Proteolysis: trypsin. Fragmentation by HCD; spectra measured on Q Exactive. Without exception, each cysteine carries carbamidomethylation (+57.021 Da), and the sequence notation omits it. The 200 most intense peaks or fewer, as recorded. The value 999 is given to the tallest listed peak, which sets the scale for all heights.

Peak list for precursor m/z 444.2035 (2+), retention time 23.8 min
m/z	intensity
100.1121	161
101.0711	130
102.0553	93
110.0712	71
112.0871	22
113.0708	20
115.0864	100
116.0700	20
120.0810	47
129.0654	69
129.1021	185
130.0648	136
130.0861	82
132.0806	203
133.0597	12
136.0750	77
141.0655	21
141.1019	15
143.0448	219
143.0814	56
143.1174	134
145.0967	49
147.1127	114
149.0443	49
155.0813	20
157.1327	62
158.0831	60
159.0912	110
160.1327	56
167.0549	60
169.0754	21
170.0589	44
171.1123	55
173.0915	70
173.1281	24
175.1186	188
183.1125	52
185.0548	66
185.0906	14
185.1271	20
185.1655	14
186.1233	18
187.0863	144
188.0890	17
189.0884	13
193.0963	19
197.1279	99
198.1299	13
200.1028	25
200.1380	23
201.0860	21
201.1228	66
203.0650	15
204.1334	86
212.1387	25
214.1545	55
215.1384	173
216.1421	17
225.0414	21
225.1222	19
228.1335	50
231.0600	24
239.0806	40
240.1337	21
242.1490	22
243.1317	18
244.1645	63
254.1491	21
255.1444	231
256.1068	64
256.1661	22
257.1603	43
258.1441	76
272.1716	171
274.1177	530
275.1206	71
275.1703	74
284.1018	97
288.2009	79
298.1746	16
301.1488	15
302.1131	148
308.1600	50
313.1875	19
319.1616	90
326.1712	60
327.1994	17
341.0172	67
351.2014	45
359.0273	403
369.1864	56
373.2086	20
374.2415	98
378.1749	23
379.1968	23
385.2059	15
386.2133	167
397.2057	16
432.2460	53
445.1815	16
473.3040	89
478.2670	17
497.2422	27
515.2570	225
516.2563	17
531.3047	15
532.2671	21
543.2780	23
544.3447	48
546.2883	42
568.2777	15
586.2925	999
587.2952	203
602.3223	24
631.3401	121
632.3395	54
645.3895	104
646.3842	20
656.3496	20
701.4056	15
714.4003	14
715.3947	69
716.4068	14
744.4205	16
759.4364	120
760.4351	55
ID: DWAENPR [98%]
Elemental formula: C38H54N12O13 | Calculated monoisotopic mass: 886.3933 Da | Explained intensity: 36% | Cleavages seen: 5 of 6 | Precursor neutral mass: 886.392 Da
Assignments:
Imm-E: 102.06
Imm-R-NH3: 112.09
Imm-W: 159.09
y_1: 175.12
y_2-NH3: 255.14
y_2: 272.17
a_2: 274.12
a_2 13C: 275.12
b_2-H2O: 284.10
b_2: 302.11
y_3-NH3: 369.19
y_6-NH3²⁺: 378.17
y_3: 386.21
y_4-H2O: 497.24
y_4: 515.26
y_4 13C: 516.26
y_5-H2O: 568.28
y_5: 586.29
y_5 13C: 587.30